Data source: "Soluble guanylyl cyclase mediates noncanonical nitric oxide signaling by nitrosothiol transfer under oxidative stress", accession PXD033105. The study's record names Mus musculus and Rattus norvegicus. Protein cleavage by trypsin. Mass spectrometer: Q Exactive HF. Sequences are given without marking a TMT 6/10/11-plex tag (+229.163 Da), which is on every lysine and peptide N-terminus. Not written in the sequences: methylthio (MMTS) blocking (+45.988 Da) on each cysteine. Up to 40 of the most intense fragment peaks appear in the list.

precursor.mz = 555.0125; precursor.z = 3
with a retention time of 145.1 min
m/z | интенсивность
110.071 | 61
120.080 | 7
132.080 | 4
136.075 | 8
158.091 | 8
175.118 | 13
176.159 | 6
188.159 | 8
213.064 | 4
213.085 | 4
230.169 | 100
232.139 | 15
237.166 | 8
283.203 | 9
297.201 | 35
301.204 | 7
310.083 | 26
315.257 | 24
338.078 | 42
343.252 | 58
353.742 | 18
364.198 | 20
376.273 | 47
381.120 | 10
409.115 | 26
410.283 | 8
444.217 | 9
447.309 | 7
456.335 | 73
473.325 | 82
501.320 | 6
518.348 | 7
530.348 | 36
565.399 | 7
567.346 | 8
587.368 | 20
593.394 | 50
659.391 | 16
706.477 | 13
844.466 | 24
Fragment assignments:
y1 +K: 376.273
y2 +P: 473.325
y2++: 237.166
y3 +G: 530.348
y4 +E: 659.391
y6 +GQ: 844.466
b1 +I: 343.252
b2 +L: 456.335
b3 +H: 593.394
b3++: 297.201
b4 +L: 706.477
b4++: 353.742
b5++ +L: 410.283
b8++ +GQE: 567.346
a1: 315.257
a3: 565.399
immonium H: 110.071
cleaved tag: 230.169
Candidates:
1. ILHLLGQEGPK (prob. 99%)
Mods: only the fixed ones | Calculated mass: 1662.0234 Da | Bond coverage: 9 of 10 | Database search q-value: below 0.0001 | Residues whose order the peaks leave open: G6-Q7